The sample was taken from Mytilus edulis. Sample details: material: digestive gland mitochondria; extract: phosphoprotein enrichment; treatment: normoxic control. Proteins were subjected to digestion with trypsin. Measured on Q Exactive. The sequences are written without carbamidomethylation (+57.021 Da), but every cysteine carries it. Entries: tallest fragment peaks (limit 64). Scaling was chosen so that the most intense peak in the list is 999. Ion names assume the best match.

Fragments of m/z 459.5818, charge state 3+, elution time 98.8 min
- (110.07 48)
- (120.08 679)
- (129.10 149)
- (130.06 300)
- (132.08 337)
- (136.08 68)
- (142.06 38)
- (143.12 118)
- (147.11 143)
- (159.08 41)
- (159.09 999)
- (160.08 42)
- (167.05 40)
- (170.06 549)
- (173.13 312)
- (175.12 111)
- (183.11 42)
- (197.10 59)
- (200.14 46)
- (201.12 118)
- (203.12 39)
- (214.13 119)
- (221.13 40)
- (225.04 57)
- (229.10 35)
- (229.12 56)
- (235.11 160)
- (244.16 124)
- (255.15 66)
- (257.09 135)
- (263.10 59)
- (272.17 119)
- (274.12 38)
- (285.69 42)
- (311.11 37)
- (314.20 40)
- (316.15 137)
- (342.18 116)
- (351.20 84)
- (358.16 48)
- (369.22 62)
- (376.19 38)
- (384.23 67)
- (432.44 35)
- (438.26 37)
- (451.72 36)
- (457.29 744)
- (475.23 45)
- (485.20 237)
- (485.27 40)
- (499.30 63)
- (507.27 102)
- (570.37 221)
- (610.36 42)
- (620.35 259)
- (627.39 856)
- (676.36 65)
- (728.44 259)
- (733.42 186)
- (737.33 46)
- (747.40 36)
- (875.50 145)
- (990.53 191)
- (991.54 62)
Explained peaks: 147.11 [y1+ +K] | 244.16 [y2+ +P] | 457.29 [y4+ +GR] | 570.37 [y5+ +I] | 285.69 [y5++] | 627.39 [y6+ +G] | 314.20 [y6++] | 728.44 [y7+ +T] | 875.50 [y8+ +F] | 438.26 [y8++] | 990.53 [y9+ +D] | 274.12 [b2+ +WS] | 129.10 [y1-H2O+] | 610.36 [y6-NH3+] | 159.08 [internal-TG] | 173.13 [internal-SI-CO] | 183.11 [internal-SI-H2O] | 201.12 [internal-SI] | 214.13 [internal-GR] | 229.12 [internal-ID] | 235.11 [internal-DF-CO] | 263.10 [internal-DF] | 316.15 [internal-SID] | 376.19 [internal-IDF] | 384.23 [internal-GIGR] | 120.08 [immonium F] | 159.09 [immonium W]
Ranking:
1. WSIDFTGIGRPK - 99%
Calculated monoisotopic mass: 1375.7248 Da
Error: -0.9 ppm
Intensity explained: 61%
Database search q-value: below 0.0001
Residues the ladder does not order: W1-S2, G9-R10